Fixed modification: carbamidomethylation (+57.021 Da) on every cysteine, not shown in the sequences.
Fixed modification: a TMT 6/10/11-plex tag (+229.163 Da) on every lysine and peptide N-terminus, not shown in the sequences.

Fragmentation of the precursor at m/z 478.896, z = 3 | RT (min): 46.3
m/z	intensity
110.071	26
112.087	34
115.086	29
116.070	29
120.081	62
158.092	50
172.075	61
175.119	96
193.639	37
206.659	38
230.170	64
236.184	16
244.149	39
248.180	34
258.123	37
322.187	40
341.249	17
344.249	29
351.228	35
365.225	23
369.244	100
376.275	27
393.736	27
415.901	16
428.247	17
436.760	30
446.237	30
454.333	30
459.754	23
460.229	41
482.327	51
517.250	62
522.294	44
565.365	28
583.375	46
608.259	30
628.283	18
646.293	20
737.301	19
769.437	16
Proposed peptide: RLTEGCS(ph)FR (confident, 99%)
Chemical formula: C54[13C]4H97N17[15N]O20PS; Monoisotopic mass: 1433.6689 Da; Intensity explained: 43%; Observed mass: 1433.666 Da; Peptide ends: one end was not made by the enzyme
Peak assignments:
112.087  immonium R-NH3
120.081  immonium F
158.092  y1-NH3
175.119  y1
193.639  b1 2+
230.170  whole tag
322.187  y2
365.225  b4 2+
393.736  b5 2+
446.237  parent-H3PO4 3+
482.327  b2-NH3
583.375  b3-NH3
608.259  y5-H3PO4
737.301  y6-H3PO4
769.437  b5-NH3

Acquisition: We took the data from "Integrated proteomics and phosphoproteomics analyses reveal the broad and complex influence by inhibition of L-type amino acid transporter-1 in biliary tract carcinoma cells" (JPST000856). This one is from Homo sapiens. Conditions of this sample: strain: KKU-100; material: biliary tract cancer cells; extract: IMAC phosphopeptide enrichment. Digest: trypsin. Spectra from Q Exactive.